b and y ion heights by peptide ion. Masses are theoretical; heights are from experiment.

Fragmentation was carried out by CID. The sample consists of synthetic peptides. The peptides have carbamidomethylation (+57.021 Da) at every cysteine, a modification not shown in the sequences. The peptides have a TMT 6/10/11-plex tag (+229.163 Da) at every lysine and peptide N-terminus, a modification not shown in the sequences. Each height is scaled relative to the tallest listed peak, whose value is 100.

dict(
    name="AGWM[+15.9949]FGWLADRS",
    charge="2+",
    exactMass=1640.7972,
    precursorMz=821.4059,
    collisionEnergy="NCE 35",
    mz=np.array([262.151, 301.207, 358.229, 377.178, 448.215, 544.308, 561.299, 691.344, 747.378, 768.885, 804.400, 838.412, 895.433, 951.468, 1081.513, 1098.504, 1194.597, 1265.634, 1284.583, 1341.604, 1380.661]),
    ab=np.array([43, 14, 21, 7, 7, 29, 14, 29, 21, 100, 29, 14, 21, 21, 43, 21, 29, 21, 14, 43, 79]),
    ion=["y(2)", "b(1)", "b(2)", "y(3)", "y(4)", "b(3)", "y(5)", "b(4)", "y(6)", "b(11)^2", "y(7)", "b(5)", "b(6)", "y(8)", "b(7)", "y(9)", "b(8)", "b(9)", "y(10)", "y(11)", "b(10)"]
)

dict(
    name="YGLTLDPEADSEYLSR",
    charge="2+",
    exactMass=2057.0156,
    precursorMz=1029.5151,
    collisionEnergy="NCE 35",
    mz=np.array([393.234, 450.255, 535.243, 538.298, 563.339, 664.387, 754.373, 777.471, 869.400, 892.498, 940.437, 989.551, 1118.593, 1166.532, 1189.630, 1281.559, 1304.657, 1394.643, 1495.691, 1520.732, 1665.797]),
    ab=np.array([4, 3, 2, 5, 6, 6, 25, 6, 2, 100, 7, 1, 3, 95, 1, 5, 11, 3, 3, 2, 2]),
    ion=["b(1)", "b(2)", "y(9)^2", "y(4)", "b(3)", "b(4)", "y(6)", "b(5)", "y(7)", "b(6)", "y(8)", "b(7)", "b(8)", "y(10)", "b(9)", "y(11)", "b(10)", "y(12)", "y(13)", "b(12)", "y(15)"]
)

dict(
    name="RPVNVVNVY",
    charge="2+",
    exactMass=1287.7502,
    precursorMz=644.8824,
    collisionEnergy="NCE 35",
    mz=np.array([281.150, 348.721, 386.271, 398.256, 447.790, 504.811, 554.345, 582.393, 696.435, 795.504, 894.572, 1008.615, 1107.684]),
    ab=np.array([2, 2, 3, 5, 12, 100, 58, 1, 2, 5, 12, 11, 1]),
    ion=["y(2)", "b(4)^2", "b(1)", "b(5)^2", "b(6)^2", "b(7)^2", "b(8)^2", "b(3)", "b(4)", "b(5)", "b(6)", "b(7)", "b(8)"]
)

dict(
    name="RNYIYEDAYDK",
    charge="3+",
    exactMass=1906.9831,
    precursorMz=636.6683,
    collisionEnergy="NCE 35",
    mz=np.array([250.661, 332.192, 376.276, 388.734, 470.266, 491.303, 534.787, 592.301, 627.819, 654.366, 709.351, 725.403, 766.865, 776.462, 840.430, 939.525, 969.473, 1068.568, 1132.536, 1183.594, 1254.632]),
    ab=np.array([1, 3, 20, 4, 4, 16, 18, 100, 12, 15, 10, 30, 24, 5, 11, 1, 3, 1, 2, 2, 2]),
    ion=["b(2)^2", "b(3)^2", "y(1)", "b(4)^2", "b(5)^2", "y(2)", "b(6)^2", "b(7)^2", "b(8)^2", "y(3)", "b(9)^2", "y(4)", "b(10)^2", "b(4)", "y(5)", "b(5)", "y(6)", "b(6)", "y(7)", "b(7)", "b(8)"]
)

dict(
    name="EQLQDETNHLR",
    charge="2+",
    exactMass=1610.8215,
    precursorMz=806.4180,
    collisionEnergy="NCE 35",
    mz=np.array([288.203, 359.213, 425.262, 487.271, 539.305, 563.286, 600.355, 627.315, 640.353, 662.820, 719.362, 728.414, 769.395, 843.441, 884.422, 972.484, 1012.481, 1073.531, 1125.565, 1187.574, 1253.623, 1324.633, 1437.717]),
    ab=np.array([3, 18, 8, 20, 7, 2, 18, 11, 32, 21, 15, 38, 100, 94, 13, 23, 17, 4, 22, 16, 14, 11, 14]),
    ion=["y(2)", "b(1)", "y(3)", "b(2)", "y(4)", "y(9)^2", "b(3)", "y(10)^2", "y(5)", "b(9)^2", "b(10)^2", "b(4)", "y(6)", "b(5)", "y(7)", "b(6)", "y(8)", "b(7)", "y(9)", "b(8)", "y(10)", "b(9)", "b(10)"]
)

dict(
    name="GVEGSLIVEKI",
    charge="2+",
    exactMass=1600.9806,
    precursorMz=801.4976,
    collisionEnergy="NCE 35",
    mz=np.array([287.192, 386.260, 489.360, 515.303, 515.839, 544.350, 572.324, 618.402, 658.405, 659.356, 717.471, 735.950, 772.440, 830.555, 885.524, 943.639, 984.593, 1030.671, 1087.692, 1113.635, 1216.735, 1315.803]),
    ab=np.array([7, 11, 31, 26, 4, 2, 6, 23, 4, 16, 28, 100, 25, 19, 32, 10, 22, 6, 31, 27, 16, 5]),
    ion=["b(1)", "b(2)", "y(2)", "b(3)", "y(7)^2", "y(8)^2", "b(4)", "y(3)", "y(10)^2", "b(5)", "y(4)", "b(10)^2", "b(6)", "y(5)", "b(7)", "y(6)", "b(8)", "y(7)", "y(8)", "b(9)", "y(9)", "y(10)"]
)